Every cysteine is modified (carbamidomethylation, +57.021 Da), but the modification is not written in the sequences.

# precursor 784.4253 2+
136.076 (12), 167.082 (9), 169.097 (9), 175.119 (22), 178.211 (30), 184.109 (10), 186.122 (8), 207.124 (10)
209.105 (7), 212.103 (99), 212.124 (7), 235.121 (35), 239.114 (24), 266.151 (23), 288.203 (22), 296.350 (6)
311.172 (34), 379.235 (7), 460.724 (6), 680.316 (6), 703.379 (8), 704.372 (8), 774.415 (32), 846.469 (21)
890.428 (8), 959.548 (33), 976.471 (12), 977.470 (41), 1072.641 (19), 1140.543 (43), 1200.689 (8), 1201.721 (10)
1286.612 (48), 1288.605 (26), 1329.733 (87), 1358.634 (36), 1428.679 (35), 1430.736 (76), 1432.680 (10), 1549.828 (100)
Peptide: HTEQLLSEIQTLR 99%
Elemental formula: C67H114N20O23 | Matched intensity: 24% | Bond coverage: 7 of 12 | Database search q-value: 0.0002 | Stretches of unproven order: H1-T2, S7-T11
Annotation:
ion	m/z
y1	175.119
b2	239.114
y2	288.203
b8-H2O^2+	460.724
b6-H2O	704.372
y7	846.469
y8	959.548
y9	1072.641
y10	1200.689
y11	1329.733

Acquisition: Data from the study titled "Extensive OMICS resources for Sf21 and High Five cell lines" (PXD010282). Species in the dataset: Spodoptera frugiperda and Trichoplusia ni. Recorded for this sample: strain: High Five; material: cells; extract: tryptic peptides, high pH reversed-phase prefractionated; method: MaxQuant Andromeda peak list, HCD FTMS. Protease: trypsin. Where isotope peaks gave a fragment's charge, it was converted to its singly charged m/z.